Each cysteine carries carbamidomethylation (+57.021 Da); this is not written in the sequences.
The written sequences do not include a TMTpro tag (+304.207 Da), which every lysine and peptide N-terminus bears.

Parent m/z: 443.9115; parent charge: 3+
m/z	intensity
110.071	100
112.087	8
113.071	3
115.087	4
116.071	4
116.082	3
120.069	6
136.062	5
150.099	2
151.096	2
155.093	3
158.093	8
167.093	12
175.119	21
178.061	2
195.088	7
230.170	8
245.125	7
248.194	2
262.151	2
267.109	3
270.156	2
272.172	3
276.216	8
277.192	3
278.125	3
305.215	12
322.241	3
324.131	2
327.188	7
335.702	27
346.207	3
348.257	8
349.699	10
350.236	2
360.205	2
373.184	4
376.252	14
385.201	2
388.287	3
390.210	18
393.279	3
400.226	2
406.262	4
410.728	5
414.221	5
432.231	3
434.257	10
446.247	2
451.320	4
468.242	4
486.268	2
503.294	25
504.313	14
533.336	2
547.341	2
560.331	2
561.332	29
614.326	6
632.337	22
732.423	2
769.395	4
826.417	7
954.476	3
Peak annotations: 175.119: y1, 262.151: y2, 390.210: y4, 503.294: y5, 632.337: y6, 769.395: y7, 385.201: y7++, 826.417: y8, 954.476: y9, 376.252: b1, 504.313: b2, 561.332: b3, 349.699: b4++, 414.221: b5++, 158.093: y1-NH3, 245.125: y2-NH3, 373.184: y4-NH3, 486.268: y5-NH3, 614.326: y6-H2O, 348.257: a1, 533.336: a3, 167.093: internal GH-CO, 195.088: internal GH, 267.109: internal HE, 324.131: internal GHE, 110.071: H immonium, 112.087: R-NH3 immonium, 305.215: cleaved tag
Putative peptide: AQGHELGASR
Confidence in the match: 99%
Formula: C49[13C]7H93N17[15N]2O18 | Matched intensity: 69% | Species: Homo sapiens | Precursor neutral mass: 1328.713 Da

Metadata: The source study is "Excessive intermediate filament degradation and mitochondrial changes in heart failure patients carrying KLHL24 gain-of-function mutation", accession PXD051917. The sample comes from Homo sapiens. Protein cleavage by trypsin. Instrument: Orbitrap Exploris 480; fragmentation: HCD.